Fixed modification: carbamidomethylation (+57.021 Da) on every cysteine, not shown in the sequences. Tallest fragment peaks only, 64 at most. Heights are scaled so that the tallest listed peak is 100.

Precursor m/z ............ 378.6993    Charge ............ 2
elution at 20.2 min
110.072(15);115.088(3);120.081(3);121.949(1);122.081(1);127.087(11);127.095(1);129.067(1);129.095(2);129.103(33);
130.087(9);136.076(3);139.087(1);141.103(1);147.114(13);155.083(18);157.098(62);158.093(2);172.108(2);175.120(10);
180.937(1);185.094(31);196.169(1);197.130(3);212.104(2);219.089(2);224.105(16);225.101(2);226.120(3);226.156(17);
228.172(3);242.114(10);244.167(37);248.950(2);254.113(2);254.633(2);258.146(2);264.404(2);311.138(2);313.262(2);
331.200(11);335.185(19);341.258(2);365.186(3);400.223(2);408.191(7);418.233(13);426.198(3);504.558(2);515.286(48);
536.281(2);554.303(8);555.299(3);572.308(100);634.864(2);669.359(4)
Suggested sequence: SPGPSSPK, secure
Error: +3.5 ppm; Share of listed intensity explained: 84%; Bond coverage: 7 of 7; Organism: Homo sapiens
Ions assigned: 147.114 is y1, 244.167 is y2, 331.200 is y3, 418.233 is y4, 515.286 is y5, 258.146 is y5^2, 572.308 is y6, 669.359 is y7, 335.185 is y7^2, 185.094 is b2, 242.114 is b3, 426.198 is b5, 129.103 is y1-H2O, 130.087 is y1-NH3, 226.156 is y2-H2O, 400.223 is y4-H2O, 554.303 is y6-H2O, 224.105 is b3-H2O, 408.191 is b5-H2O, 157.098 is a2, 127.087 is internal PG-CO, 155.083 is internal PG

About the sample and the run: Organism of origin: Homo sapiens. Digested with trypsin. Fragmentation type: HCD.